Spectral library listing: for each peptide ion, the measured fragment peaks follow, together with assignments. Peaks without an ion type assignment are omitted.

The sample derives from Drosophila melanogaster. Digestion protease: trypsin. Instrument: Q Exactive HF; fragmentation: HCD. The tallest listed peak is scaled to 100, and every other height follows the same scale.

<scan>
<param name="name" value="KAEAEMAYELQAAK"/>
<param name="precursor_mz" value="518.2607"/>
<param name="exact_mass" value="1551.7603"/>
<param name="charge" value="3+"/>
<MZ>101.071 102.055 104.053 129.102 130.086 136.076 147.113 200.140 201.087 207.113 218.150 235.107 242.150 265.119 272.125 293.113 311.172 313.187 329.181 353.182 364.150 371.193 399.235 400.220 401.167 417.246 511.250 529.262 530.332 641.364 659.373 731.339 822.437 893.479 894.397</MZ>
<int>7 14 29 85 11 100 17 6 5 8 10 5 8 10 6 11 8 6 5 8 4 4 6 17 4 10 4 30 26 8 25 18 17 6 5</int>
<label>"immonium Q" "immonium E" "immonium M" "y(1)-H2O" "y(1)-NH3" "immonium Y" "y(1)" "b(2)" "AE internal" "AY-CO internal" "y(2)" "AY internal" "LQ internal" "YE-CO internal" "AEA internal" "YE internal" "b(3)-H2O" "LQA internal" "b(3)" "ELQ-H2O internal" "AYE internal" "ELQ internal" "y(4)-H2O" "b(4)" "AEAE internal" "y(4)" "b(5)-H2O" "b(5)" "y(5)" "y(6)-H2O" "y(6)" "b(7)" "y(7)" "y(8)" "b(8)"</label>
</scan>
Estimated confidence: 99%

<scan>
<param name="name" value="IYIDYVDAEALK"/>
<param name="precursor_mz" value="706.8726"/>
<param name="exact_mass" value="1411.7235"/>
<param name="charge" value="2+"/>
<MZ>102.055 129.102 130.086 136.076 147.113 159.077 187.072 201.087 201.124 229.118 249.160 251.103 260.197 272.124 277.155 279.098 286.140 316.113 331.234 378.166 387.151 392.182 460.277 493.191 505.265 531.315 646.341 745.410 908.473 1023.500 1136.585 1299.649</MZ>
<int>4 16 5 98 12 2 4 4 6 7 100 4 7 5 47 7 2 6 12 6 9 15 6 3 2 13 14 11 14 23 20 4</int>
<label>"immonium E" "y(1)-H2O" "y(1)-NH3" "immonium Y" "y(1)" "DA-CO internal" "DA internal" "AE internal" "ID-CO internal" "ID internal" "a(2)" "DY-CO internal" "y(2)" "AEA internal" "b(2)" "DY internal" "VDA internal" "DAE internal" "y(3)" "DYV internal" "DAEA internal" "YID internal" "y(4)" "DYVD internal" "b(4)" "y(5)" "y(6)" "y(7)" "y(8)" "y(9)" "y(10)" "y(11)"</label>
</scan>
Estimated confidence: 99%

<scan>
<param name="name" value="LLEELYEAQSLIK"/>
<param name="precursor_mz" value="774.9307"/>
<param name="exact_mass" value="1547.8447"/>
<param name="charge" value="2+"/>
<MZ>101.071 102.055 129.103 130.086 136.076 147.113 199.181 227.175 260.197 354.167 356.219 364.151 372.177 373.281 406.198 457.270 460.313 485.260 570.355 571.348 588.378 659.412 788.455 951.516 1064.602 1193.646 1322.685</MZ>
<int>10 10 20 10 58 21 100 58 16 11 19 6 30 6 8 6 18 17 7 6 10 24 28 43 20 13 18</int>
<label>"immonium Q" "immonium E" "y(1)-H2O" "y(1)-NH3" "immonium Y" "y(1)" "a(2)" "b(2)" "y(2)" "LEE-H2O internal" "b(3)" "YEA internal" "LEE internal" "y(3)" "ELY internal" "a(4)" "y(4)" "b(4)" "y(5)-H2O" "y(5)-NH3" "y(5)" "y(6)" "y(7)" "y(8)" "y(9)" "y(10)" "y(11)"</label>
</scan>
Estimated confidence: 99%